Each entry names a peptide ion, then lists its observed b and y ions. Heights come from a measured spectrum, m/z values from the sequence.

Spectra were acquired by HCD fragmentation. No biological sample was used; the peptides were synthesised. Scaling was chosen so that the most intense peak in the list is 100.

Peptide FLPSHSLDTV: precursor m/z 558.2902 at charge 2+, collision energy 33
110.071 / 15 imm. H;
118.086 / 18 y1;
219.134 / 24 y2;
261.160 / 27 b2;
334.161 / 2 y3;
428.214 / 11 y8 2+;
534.277 / 2 y5;
582.303 / 1 b5;
669.336 / 2 b6;
671.336 / 19 y6;
758.368 / 8 y7;
855.421 / 100 y8;
897.446 / 7 b8;
968.505 / 3 y9;
998.494 / 2 b9

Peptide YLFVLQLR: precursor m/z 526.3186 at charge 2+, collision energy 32
175.119 / 5 y1;
277.155 / 28 b2;
288.203 / 3 y2;
416.262 / 8 y3;
424.223 / 6 b3;
529.346 / 35 y4;
628.414 / 32 y5;
775.482 / 100 y6;
888.567 / 9 y7

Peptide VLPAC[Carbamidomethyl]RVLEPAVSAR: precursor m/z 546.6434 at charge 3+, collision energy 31
175.119 / 1 y1;
213.160 / 7 b2;
300.677 / 13 y6 2+;
333.188 / 3 y3;
349.194 / 3 b6 2+;
432.257 / 4 y4;
503.294 / 3 y5;
600.346 / 17 y6;
629.340 / 7 y11 2+;
664.859 / 11 y12 2+;
697.381 / 2 b6;
713.385 / 100 y13 2+;
729.389 / 3 y7;
769.927 / 2 y14 2+

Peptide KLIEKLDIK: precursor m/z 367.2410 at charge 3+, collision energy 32
147.113 / 87 y1;
242.186 / 17 b2;
244.658 / 2 y4 2+;
260.197 / 100 y2;
355.270 / 8 b3;
375.224 / 34 y3;
420.763 / 4 b7 2+;
429.768 / 8 y7 2+;
484.313 / 17 b4;
488.308 / 30 y4;
612.408 / 2 b5;
616.403 / 23 y5;
745.445 / 34 y6;
840.519 / 2 b7;
858.529 / 11 y7

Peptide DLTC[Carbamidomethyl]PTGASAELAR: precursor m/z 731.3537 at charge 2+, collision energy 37
175.119 / 10 y1;
229.118 / 29 b2;
246.156 / 3 y2;
330.166 / 10 b3;
359.240 / 9 y3;
486.759 / 5 y10 2+;
488.283 / 3 y4;
559.320 / 5 y5;
566.774 / 2 y11 2+;
646.352 / 14 y6;
717.389 / 6 y7;
774.410 / 24 y8;
875.458 / 18 y9;
972.511 / 100 y10;
1132.542 / 12 y11;
1233.589 / 4 y12

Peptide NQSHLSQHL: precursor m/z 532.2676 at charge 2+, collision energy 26
132.102 / 2 y1;
243.109 / 52 b2;
269.161 / 42 y2;
330.141 / 11 b3;
367.701 / 7 y6 2+;
397.219 / 4 y3;
411.217 / 20 y7 2+;
466.720 / 92 b8 2+;
475.246 / 17 y8 2+;
484.251 / 38 y4;
580.284 / 23 b5;
597.336 / 29 y5;
667.316 / 7 b6;
734.394 / 39 y6;
795.374 / 43 b7;
821.426 / 100 y7;
932.433 / 6 b8

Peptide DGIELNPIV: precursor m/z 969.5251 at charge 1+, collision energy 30
231.170 / 13 y2;
286.140 / 49 b3;
328.223 / 100 y3;
415.182 / 70 b4;
442.266 / 31 y4;
528.266 / 29 b5;
642.309 / 17 b6;
739.362 / 17 b7

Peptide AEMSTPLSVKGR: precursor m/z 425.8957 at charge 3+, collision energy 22
201.087 / 32 b2;
332.127 / 2 b3;
360.235 / 1 y3;
378.740 / 28 y7 2+;
429.264 / 14 y8 2+;
472.780 / 35 y9 2+;
538.300 / 100 y10 2+;
546.336 / 4 y5;
602.821 / 6 y11 2+;
756.473 / 11 y7;
944.552 / 2 y9

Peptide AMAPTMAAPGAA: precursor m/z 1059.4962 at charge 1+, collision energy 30
203.085 / 14 b2;
274.122 / 22 b3;
315.166 / 100 y4;
371.175 / 6 b4;
386.203 / 43 y5;
472.222 / 93 b5;
603.263 / 33 b6;
674.300 / 59 b7;
745.337 / 28 b8;
786.381 / 8 y9

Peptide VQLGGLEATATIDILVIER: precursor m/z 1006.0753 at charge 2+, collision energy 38
175.119 / 44 y1;
228.134 / 100 b2;
304.162 / 11 y2;
341.218 / 13 b3;
398.240 / 2 b4;
417.246 / 17 y3;
516.314 / 13 y4;
568.345 / 2 b6;
629.398 / 15 y5;
697.388 / 2 b7;
742.482 / 78 y6;
857.509 / 20 y7;
970.593 / 14 y8;
1071.641 / 30 y9;
1142.678 / 35 y10;
1243.726 / 37 y11;
1314.763 / 34 y12;
1443.805 / 23 y13;
1556.889 / 2 y14;
1613.911 / 3 y15;
1670.932 / 11 y16;
1784.016 / 2 y17

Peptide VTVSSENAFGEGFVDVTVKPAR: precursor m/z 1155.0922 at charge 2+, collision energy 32
175.119 / 17 y1;
201.123 / 15 b2;
246.156 / 3 y2;
300.192 / 3 b3;
343.209 / 100 y3;
387.224 / 6 b4;
471.304 / 56 y4;
570.372 / 14 y5;
603.298 / 2 b6;
671.420 / 37 y6;
687.872 / 3 y13 2+;
717.341 / 8 b7;
761.407 / 4 y14 2+;
770.488 / 50 y7;
788.378 / 24 b8;
796.925 / 4 y15 2+;
853.947 / 7 y16 2+;
885.515 / 36 y8;
935.447 / 3 b9;
961.984 / 4 y18 2+;
984.584 / 23 y9;
1005.500 / 14 y19 2+;
1055.034 / 6 y20 2+;
1121.511 / 3 b11;
1131.652 / 11 y10;
1188.674 / 63 y11;
1317.716 / 17 y12;
1325.601 / 3 b13;
1374.738 / 90 y13;
1521.806 / 57 y14;
1592.843 / 21 y15;
1706.886 / 16 y16;
1835.929 / 7 y17;
1922.961 / 5 y18